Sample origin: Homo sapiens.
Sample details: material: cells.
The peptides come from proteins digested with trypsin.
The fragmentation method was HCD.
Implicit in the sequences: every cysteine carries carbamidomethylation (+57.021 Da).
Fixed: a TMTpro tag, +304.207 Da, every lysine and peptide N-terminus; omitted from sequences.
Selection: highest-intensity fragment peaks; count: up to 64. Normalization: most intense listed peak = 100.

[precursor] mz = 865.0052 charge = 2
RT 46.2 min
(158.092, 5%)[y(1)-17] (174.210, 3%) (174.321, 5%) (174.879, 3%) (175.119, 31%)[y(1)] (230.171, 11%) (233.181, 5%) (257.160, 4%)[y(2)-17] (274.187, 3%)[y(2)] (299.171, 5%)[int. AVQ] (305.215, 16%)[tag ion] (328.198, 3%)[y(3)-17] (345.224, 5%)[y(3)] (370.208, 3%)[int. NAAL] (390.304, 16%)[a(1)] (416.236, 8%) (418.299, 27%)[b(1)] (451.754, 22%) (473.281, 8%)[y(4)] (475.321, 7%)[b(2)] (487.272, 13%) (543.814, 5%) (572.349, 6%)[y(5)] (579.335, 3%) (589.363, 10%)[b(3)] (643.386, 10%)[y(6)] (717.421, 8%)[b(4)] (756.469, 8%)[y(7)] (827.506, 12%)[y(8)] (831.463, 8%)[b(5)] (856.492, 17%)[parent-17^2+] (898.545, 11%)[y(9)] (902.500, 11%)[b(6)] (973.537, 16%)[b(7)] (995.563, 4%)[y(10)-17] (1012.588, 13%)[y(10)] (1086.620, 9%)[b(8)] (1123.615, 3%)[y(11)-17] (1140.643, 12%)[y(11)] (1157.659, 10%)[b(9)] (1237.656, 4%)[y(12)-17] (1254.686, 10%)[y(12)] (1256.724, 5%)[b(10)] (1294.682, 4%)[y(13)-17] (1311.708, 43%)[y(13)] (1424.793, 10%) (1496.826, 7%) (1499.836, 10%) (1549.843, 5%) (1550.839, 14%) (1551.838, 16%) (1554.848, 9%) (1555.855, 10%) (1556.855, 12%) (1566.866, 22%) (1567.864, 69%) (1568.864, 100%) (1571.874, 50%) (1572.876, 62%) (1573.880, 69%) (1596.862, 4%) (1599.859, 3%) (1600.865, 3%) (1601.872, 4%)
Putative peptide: LGNQNAALAVQAVR
Confidence: very high
Modified residues: only the fixed ones; Molecular formula: C68[13C]7H130N22[15N]2O22; Theoretical neutral mass: 1727.9967 Da; Protein: Arf-GAP with GTPase, ANK repeat and PH domain-containing protein 3 (AGAP3, Q96P47); Protein's organism: Homo sapiens; Measured neutral mass: 1727.996 Da; Order not shown by the fragments: none